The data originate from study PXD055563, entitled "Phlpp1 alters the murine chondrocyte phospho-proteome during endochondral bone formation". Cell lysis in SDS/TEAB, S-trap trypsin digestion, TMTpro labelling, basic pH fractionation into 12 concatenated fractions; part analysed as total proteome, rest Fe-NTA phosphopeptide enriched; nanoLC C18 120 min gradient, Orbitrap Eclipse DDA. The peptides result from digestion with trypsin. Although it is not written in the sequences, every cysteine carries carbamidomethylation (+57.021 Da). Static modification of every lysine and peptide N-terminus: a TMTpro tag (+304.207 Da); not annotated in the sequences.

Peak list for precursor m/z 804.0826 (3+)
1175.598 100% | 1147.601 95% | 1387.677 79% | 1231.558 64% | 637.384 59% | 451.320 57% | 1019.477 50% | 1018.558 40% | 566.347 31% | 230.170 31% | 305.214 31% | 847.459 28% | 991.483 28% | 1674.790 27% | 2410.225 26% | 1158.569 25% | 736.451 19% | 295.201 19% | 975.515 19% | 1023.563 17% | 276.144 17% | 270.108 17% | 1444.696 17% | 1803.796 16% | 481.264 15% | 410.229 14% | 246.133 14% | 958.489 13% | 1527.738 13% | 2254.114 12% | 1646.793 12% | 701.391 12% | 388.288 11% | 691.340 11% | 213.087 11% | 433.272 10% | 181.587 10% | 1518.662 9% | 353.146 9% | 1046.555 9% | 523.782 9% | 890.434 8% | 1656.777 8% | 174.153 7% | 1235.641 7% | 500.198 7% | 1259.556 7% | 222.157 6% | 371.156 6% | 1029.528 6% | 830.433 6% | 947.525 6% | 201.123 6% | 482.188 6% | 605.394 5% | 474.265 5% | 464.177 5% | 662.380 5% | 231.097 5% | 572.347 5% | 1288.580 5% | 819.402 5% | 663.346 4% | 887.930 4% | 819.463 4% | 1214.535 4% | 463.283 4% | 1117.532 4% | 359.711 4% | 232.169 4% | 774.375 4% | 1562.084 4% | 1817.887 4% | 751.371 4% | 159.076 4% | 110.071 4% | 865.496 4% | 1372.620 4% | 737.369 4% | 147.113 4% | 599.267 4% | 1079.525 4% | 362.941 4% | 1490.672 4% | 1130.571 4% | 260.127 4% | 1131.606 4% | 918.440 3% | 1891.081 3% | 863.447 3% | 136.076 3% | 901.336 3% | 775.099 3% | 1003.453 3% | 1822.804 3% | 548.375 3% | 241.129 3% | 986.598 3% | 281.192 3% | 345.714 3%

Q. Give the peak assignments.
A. y1 451.320 | y2 566.347 | y3 637.384 | y4 736.451 | y5 865.496 | y7 1023.563 | y9 1235.641 | b1 433.272 | b3++ 359.711 | b4 847.459 | b5 975.515 | b6 1046.555 | b6++ 523.782 | b7 1175.598 | b9 1387.677 | b10 1444.696 | b12 1674.790 | b2-NH3 572.347 | b3-NH3 701.391 | b4-NH3 830.433 | b5-NH3 958.489 | b6-NH3 1029.528 | b7-NH3 1158.569 | b11-H2O 1527.738 | b12-H2O 1656.777 | a4 819.463 | a5 947.525 | a6 1018.558 | a7 1147.601 | a12 1646.793 | parent 2410.225 | int(GT) 159.076 | int(PD) 213.087 | int(TE) 231.097 | int(PDG) 270.108 | int(PDGT) 371.156 | int(PDGTE) 500.198 | int(PDGTEV) 599.267 | cleaved tag 305.214

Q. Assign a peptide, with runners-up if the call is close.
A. QREEQAEPDGTEVADK (prob. 0.99)

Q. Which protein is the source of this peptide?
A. Myosin-2 (Myh2, G3UW82), residues 371 to 386; number of other genes with the same peptide: 5.

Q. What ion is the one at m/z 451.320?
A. mz=451.320; ion=y1; description=the last residue (K), charge 1+

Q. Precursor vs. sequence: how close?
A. That is an error of -0.4 ppm, since the calculated m/z is 804.0829.